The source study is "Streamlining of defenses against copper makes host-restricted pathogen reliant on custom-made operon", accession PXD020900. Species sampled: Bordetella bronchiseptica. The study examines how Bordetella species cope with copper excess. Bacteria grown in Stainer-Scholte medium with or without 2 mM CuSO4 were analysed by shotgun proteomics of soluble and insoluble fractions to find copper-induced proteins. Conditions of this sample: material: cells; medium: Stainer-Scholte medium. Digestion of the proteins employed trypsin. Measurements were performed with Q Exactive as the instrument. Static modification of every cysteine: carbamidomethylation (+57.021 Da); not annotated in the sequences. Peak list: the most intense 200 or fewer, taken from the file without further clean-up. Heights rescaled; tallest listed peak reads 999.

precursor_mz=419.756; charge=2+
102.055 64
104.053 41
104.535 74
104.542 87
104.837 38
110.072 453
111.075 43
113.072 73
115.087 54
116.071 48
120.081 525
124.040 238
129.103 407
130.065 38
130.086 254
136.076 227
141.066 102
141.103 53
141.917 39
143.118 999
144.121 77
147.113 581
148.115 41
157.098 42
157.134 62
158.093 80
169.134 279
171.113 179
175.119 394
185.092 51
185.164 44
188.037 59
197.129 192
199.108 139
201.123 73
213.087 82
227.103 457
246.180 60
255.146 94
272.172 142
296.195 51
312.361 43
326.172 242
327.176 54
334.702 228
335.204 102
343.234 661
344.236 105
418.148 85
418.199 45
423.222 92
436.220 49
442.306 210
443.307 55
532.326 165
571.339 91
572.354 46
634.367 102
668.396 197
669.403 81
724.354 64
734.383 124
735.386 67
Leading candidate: AVPEVPVK
Confidence: 99%
Formula: C39H67N9O11; Intensity explained: 49%; Cleavages seen: 6 of 7; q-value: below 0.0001; Source protein: Methionine synthase (metH, A0ABR4RHF8); Organism: Bordetella bronchiseptica; Neutral mass: 837.497 Da; Residues the ladder does not order: A1-V2
Matched peaks: a2 = 143.118, y3 = 343.234, y1 = 147.113, y1-H2O = 129.103, y1-NH3 = 130.086, int. VPE = 326.172, y6++ = 334.702, y4 = 442.306, y6 = 668.396, b2 = 171.113, y3 iso1 = 344.236, y6++ iso1 = 335.204, int. PEVP = 423.222, y5 = 571.339, y6 iso1 = 669.403, a2 iso1 = 144.121, Imm-E = 102.055, y2 = 246.180, y4 iso1 = 443.307, int. VPE iso1 = 327.176, int. VPV = 296.195, y1 iso1 = 148.115